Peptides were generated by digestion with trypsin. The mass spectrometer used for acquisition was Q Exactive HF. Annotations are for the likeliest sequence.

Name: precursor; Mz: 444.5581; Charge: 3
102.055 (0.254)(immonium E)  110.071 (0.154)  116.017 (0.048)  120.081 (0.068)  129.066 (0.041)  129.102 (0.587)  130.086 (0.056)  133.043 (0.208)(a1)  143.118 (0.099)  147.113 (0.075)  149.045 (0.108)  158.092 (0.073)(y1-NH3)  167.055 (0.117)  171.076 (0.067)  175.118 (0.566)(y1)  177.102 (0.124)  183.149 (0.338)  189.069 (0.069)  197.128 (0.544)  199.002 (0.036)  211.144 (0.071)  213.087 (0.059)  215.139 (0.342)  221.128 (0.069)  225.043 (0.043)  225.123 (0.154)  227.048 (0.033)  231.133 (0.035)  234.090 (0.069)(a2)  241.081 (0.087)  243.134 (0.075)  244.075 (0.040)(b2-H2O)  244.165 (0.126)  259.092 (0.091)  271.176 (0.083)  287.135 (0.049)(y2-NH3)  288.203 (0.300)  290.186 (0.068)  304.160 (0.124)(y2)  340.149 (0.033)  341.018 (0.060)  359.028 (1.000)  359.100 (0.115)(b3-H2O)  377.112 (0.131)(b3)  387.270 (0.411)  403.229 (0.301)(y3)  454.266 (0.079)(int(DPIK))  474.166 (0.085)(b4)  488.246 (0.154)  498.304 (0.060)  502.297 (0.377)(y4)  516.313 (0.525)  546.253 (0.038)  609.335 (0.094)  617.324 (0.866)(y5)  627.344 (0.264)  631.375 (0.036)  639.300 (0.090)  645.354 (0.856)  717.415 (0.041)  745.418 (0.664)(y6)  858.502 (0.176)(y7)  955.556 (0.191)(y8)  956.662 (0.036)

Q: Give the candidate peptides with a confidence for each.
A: C[+57.0215]TDPIKDVVER
Probability correct: 0.99